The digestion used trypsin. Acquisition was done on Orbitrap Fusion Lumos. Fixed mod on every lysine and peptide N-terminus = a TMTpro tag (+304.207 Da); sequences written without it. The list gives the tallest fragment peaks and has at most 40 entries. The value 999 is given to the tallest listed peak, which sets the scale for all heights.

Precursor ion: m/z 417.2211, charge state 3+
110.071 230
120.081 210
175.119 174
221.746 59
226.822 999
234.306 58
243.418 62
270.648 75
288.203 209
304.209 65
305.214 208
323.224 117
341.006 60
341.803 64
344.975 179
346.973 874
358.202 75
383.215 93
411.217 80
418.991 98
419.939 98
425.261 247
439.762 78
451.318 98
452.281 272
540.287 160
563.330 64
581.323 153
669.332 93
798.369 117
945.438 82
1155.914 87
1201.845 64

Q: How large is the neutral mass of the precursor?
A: (m/z − 1.00728) × 3 = 1248.641 Da.

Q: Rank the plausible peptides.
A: FEEDHLR
Certainty: 99%

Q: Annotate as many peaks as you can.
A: 452.281 = b1, 425.261 = y3, 110.071 = imm. H, 120.081 = imm. F, 288.203 = y2, 305.214 = tag ion, 175.119 = y1, 540.287 = y4, 581.323 = b2, 798.369 = y6, 669.332 = y5, 411.217 = precursor-H2O(3+), 270.648 = y4(2+)

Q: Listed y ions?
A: y1, y2, y3, y4, y5 and y6.